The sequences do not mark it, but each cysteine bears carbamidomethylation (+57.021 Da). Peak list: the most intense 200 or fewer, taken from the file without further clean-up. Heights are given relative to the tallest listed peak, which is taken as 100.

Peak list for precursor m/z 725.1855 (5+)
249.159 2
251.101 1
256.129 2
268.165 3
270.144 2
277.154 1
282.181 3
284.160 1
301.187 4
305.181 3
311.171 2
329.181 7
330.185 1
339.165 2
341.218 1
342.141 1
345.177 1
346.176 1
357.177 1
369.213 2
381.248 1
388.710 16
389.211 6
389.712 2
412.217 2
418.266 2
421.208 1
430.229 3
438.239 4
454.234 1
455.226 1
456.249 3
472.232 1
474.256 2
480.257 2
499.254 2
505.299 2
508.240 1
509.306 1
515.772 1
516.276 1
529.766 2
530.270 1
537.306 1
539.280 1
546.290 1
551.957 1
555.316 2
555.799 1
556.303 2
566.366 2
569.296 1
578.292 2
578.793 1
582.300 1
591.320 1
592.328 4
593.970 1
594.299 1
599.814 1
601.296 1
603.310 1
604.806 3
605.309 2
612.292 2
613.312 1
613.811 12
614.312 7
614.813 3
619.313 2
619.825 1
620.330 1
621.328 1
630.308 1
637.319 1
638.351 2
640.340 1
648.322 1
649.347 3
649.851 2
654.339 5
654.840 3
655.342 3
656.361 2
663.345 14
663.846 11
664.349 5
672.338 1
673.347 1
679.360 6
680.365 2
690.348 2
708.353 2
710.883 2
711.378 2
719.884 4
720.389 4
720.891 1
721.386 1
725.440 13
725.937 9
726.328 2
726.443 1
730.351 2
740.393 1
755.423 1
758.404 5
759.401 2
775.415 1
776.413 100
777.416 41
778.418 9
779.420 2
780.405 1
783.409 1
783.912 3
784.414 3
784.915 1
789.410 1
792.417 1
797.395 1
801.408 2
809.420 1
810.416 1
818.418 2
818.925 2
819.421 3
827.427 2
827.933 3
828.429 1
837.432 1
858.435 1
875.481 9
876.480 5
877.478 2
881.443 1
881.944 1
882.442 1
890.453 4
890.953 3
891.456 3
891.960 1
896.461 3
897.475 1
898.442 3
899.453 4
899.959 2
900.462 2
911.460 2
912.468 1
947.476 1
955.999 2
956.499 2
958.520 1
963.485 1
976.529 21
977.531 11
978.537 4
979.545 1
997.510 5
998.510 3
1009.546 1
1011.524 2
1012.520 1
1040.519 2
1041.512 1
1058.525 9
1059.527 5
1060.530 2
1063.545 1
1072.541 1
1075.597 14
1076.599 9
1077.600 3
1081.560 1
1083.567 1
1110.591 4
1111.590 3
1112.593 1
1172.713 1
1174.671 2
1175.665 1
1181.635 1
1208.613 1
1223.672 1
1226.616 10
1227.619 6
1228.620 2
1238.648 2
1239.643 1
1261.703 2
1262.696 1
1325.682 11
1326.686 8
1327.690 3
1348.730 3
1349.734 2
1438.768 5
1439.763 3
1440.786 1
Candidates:
#1 SGALTSGVHTFPAVLQSSGLYSLSSVVTVPSSSLGTK - firm, 99%
Elemental formula: C160H261N41O54
From protein: Immunoglobulin heavy constant gamma 4 (IGHG4, P01861)
Residues: 43-79
Stretches of unproven order: S1-L4, S6-T10, S18-G19, Y21-L23, G35-K37
Fragment ions: 305.181 y3, 418.266 y4, 505.299 y5, 592.328 y6, 679.360 y7, 776.413 y8, 388.710 y8++, 875.481 y9, 976.529 y10, 1075.597 y11, 1174.671 y12, 1261.703 y13, 1348.730 y14, 329.181 b4, 430.229 b5, 911.460 b10, 1058.525 b11, 529.766 b11++, 578.292 b12++, 1226.616 b13, 613.811 b13++, 1325.682 b14, 663.345 b14++, 1438.768 b15, 719.884 b15++, 783.912 b16++, 827.427 b17++, 899.453 b19++, 955.999 b20++, 758.404 y8-H2O, 958.520 y10-H2O, 480.257 y10-NH3++, 1083.567 y22-H2O++, 311.171 b4-H2O, 412.217 b5-H2O, 499.254 b6-H2O, 1040.519 b11-H2O, 1208.613 b13-H2O, 604.806 b13-H2O++, 654.339 b14-H2O++, 710.883 b15-H2O++, 890.453 b19-H2O++, 1072.541 b22-NH3++, 301.187 a4, 249.159 int LY-CO, 251.101 int YS, 268.165 int PAV, 277.154 int LY, 284.160 int VPS, 341.218 int VLQ, 345.177 int TSGV, 346.176 int TFP, 381.248 int PAVL, 421.208 int SGLY, 509.306 int PAVLQ, 330.185 b4 iso1, 389.211 y8++ iso1, 389.712 y8++ iso2, 530.270 b11++ iso1, 578.793 b12++ iso1, 605.309 b13-H2O++ iso1, 614.312 b13++ iso1, 614.813 b13++ iso2, 654.840 b14-H2O++ iso1, 655.342 b14-H2O++ iso2, 663.846 b14++ iso1, 664.349 b14++ iso2, 680.365 y7 iso1, 711.378 b15-H2O++ iso1, 720.389 b15++ iso1, 720.891 b15++ iso2, 759.401 y8-H2O iso1, 777.416 y8 iso1, 778.418 y8 iso2, 779.420 y8 iso3, 784.414 b16++ iso1, 784.915 b16++ iso2, 827.933 b17++ iso1, 828.429 b17++ iso2, 876.480 y9 iso1, 877.478 y9 iso2, 890.953 b19-H2O++ iso1, 891.456 b19-H2O++ iso2, 891.960 b19-H2O++ iso3, 899.959 b19++ iso1, 900.462 b19++ iso2, 912.468 b10 iso1, 956.499 b20++ iso1, 977.531 y10 iso1, 978.537 y10 iso2, 979.545 y10 iso3, 1059.527 b11 iso1, 1060.530 b11 iso2, 1076.599 y11 iso1, 1077.600 y11 iso2, 1175.665 y12 iso1, 1227.619 b13 iso1, 1228.620 b13 iso2, 1262.696 y13 iso1, 1326.686 b14 iso1, 1327.690 b14 iso2, 1349.734 y14 iso1, 1439.763 b15 iso1

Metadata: The sample derives from Homo sapiens. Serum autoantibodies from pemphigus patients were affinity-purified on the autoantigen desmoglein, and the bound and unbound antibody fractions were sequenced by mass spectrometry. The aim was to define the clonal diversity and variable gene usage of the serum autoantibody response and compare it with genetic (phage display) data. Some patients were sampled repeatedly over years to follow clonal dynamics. Serum IgG affinity-purified on desmoglein (Dsg1/Dsg3); bound and unbound fractions, heavy chains analysed, digested and run by LC-MS/MS on a Q Exactive Plus. Recorded for this sample: material: serum antibodies; clinical group: pemphigus; extract: desmoglein affinity-purified (bound) fraction; method: LC-MS/MS, Q Exactive Plus. The fragments were produced by HCD.